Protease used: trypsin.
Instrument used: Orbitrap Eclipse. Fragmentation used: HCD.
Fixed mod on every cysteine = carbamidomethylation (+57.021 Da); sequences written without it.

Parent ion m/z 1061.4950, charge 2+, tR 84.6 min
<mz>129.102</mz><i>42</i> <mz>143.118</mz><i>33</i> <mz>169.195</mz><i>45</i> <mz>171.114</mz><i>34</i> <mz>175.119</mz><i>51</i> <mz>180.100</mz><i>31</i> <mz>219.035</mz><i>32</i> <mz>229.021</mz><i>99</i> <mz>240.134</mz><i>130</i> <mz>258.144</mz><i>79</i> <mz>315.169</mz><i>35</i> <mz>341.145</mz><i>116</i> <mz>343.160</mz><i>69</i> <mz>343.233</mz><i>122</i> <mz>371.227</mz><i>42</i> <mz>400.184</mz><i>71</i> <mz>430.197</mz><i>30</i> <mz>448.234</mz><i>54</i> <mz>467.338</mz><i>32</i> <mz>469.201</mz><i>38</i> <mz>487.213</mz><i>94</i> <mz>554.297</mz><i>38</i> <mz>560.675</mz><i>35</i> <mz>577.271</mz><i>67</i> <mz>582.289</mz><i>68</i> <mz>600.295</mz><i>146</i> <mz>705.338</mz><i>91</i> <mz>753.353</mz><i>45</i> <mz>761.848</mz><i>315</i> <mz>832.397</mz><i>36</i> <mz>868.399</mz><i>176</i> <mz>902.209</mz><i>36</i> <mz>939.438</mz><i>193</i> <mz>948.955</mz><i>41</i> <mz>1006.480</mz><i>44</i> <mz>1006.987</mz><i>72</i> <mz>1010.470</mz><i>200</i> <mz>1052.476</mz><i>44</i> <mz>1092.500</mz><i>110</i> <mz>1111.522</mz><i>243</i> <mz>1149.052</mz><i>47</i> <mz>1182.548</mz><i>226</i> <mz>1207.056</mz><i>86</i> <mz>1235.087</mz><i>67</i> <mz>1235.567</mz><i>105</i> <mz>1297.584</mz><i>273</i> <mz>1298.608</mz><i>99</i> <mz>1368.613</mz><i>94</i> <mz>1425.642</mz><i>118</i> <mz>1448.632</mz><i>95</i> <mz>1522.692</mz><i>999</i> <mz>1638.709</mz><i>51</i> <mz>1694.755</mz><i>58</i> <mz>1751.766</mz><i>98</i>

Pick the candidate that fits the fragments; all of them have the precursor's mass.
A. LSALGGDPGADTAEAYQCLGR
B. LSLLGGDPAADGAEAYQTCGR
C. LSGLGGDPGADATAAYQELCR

C

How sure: 0.99
Fragment assignments: y1 = 175.119, y3 = 448.234, y4 = 577.271, y5 = 705.338, y6 = 868.399, y7 = 939.438, y8 = 1010.470, y9 = 1111.522, y10 = 1182.548, y11 = 1297.584, y12 = 1368.613, y13 = 1425.642, y14 = 1522.692, y14²⁺ = 761.848, y16 = 1694.755, y17 = 1751.766, b3 = 258.144, b4 = 371.227, b7 = 600.295, b3-H2O = 240.134, b7-H2O = 582.289, a4 = 343.233, p-H2O²⁺ = 1052.476, internal-GL-CO = 143.118, internal-GL = 171.114, internal-SGLG = 315.169, internal-DPGA = 341.145, internal-LGGD = 343.160